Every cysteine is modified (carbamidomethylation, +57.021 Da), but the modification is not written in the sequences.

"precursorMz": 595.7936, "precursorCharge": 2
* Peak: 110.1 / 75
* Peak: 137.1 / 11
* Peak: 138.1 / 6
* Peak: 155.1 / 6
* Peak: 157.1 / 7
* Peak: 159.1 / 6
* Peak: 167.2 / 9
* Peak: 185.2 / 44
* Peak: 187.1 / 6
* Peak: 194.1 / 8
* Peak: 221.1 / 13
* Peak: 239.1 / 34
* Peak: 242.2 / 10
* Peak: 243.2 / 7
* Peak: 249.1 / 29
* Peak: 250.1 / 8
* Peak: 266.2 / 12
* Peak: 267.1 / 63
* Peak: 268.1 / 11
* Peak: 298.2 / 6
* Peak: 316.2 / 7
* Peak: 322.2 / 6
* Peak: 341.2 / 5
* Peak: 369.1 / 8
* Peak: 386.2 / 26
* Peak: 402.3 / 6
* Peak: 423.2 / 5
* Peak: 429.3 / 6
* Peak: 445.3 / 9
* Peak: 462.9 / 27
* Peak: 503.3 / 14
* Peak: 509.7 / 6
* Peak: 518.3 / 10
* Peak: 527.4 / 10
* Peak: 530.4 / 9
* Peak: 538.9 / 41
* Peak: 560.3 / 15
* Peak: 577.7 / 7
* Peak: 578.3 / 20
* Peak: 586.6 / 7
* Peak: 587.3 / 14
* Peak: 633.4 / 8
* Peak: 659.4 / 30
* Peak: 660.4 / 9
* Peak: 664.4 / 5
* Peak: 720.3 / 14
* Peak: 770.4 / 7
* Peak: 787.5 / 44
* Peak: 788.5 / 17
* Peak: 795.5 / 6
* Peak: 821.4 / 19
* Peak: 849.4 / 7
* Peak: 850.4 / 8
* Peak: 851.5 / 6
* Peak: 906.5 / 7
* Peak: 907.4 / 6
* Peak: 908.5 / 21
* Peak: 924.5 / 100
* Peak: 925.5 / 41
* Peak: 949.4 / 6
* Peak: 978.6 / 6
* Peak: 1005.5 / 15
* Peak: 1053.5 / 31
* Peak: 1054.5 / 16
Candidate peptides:
* HEHQVMLMR[Label:13C(6)15N(4)]: 99%
Mods: a heavy SILAC label on R9; Matched intensity: 56%; Protein's organism: Homo sapiens; Observed mass: 1189.573 Da; Order not shown by the fragments: none
Peak identities: y7 924.5, b2 267.1, y1 185.2, y6 787.5, y7 isotope 925.5, a2 239.1, y8 1053.5, y5 659.4, b2-H2O 249.1, y7 2+ 462.9, b3-H2O 386.2, y6 isotope 788.5, y8 isotope 1054.5, y4 560.3, y8 2+ 527.4, y8-H2O 2+ 518.3, y1-H2O 167.2, y5 isotope 660.4, y2 316.2, y7-H2O 906.5, y6-NH3 770.4, y3 429.3, a8 978.6, y2-H2O 298.2

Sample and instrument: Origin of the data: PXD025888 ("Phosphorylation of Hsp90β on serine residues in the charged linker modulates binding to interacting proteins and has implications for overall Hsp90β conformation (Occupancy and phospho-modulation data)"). Sampled organism(s): Homo sapiens. Recorded on Orbitrap Fusion. Fragment m/z values are accurate only to about 0.5.